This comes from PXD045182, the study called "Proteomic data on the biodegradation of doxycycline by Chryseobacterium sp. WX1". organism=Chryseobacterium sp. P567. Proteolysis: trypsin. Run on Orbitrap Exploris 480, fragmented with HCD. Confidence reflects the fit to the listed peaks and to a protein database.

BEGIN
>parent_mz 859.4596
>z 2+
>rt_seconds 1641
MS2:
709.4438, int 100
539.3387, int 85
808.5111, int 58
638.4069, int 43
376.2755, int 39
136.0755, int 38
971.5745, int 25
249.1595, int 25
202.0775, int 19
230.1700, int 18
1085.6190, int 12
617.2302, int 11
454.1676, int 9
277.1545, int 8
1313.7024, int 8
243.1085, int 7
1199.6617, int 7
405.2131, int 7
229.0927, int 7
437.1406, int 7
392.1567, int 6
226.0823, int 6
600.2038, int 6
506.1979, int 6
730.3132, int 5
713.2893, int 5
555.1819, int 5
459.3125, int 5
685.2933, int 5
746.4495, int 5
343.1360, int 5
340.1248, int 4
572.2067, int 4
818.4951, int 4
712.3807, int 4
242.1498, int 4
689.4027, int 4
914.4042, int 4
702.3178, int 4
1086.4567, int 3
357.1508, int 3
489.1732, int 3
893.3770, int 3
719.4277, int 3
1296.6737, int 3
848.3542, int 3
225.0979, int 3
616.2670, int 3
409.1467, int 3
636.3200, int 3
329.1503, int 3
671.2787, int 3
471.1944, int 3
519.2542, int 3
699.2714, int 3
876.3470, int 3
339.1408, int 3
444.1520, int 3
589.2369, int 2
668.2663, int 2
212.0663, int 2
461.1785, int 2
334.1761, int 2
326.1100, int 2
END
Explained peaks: y(1)+ +K[TMT6plex] 376.2755, y(2)+ +Y 539.3387, y(3)+ +V 638.4069, y(4)+ +A 709.4438, y(5)+ +V 808.5111, y(6)+ +Y 971.5745, y(7)+ +N 1085.6190, y(8)+ +N 1199.6617, y(9)+ +N 1313.7024, b(2)+ +YL 277.1545, b(3)+ +Q 405.2131, b(4)+ +N 519.2542, y(9)-NH3+ 1296.6737, b(5)-NH3+ 616.2670, b(6)-NH3+ 730.3132, b(7)-NH3+ 893.3770, a(2)+ 249.1595, internal-NN 229.0927, internal-LQ 242.1498, internal-QN 243.1085, internal-YVA 334.1761, internal-NNN 343.1360, internal-QNN 357.1508, internal-NNY 392.1567, internal-QNNN 471.1944, internal-NNNY 506.1979, imm Y 136.0755, whole tag 230.1700
Matches: {"YLQNNNYVAVYK[TMT6plex]": "99%"}
Calculated monoisotopic mass: 1716.9038 Da
Precursor mass error: +0.5 ppm
Share of listed intensity explained: 77%
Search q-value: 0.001
Measured neutral mass: 1716.905 Da
Order not fixed by the main ion series: Y1-L2